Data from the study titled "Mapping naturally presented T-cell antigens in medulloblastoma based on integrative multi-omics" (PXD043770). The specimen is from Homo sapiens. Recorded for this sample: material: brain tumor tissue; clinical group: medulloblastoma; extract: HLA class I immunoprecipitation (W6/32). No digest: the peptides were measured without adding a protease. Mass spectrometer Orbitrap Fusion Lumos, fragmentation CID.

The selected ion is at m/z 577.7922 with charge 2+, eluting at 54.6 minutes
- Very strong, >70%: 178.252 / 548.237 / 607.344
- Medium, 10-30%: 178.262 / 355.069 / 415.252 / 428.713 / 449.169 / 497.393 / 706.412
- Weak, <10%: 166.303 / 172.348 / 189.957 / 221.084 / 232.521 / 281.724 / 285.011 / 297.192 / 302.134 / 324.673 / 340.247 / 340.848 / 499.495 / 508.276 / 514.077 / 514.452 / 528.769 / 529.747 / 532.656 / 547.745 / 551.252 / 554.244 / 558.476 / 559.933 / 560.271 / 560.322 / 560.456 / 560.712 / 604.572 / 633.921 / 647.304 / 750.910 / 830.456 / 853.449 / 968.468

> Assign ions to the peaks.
[(302.134, "y3"), (449.169, "y4"), (508.276, "b5"), (548.237, "y5"), (607.344, "b6"), (647.304, "y6"), (706.412, "b7"), (853.449, "b8"), (968.468, "b9")]

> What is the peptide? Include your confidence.
  LAPPEVVM[Oxidation]DPA 99%

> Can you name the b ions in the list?
b5, b6, b7, b8 and b9.

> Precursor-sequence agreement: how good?
The mass error is +0.8 ppm, as the calculated m/z is 577.7917.

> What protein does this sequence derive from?
GTP-binding nuclear protein Ran (RAN, P62826), residues 182 to 192.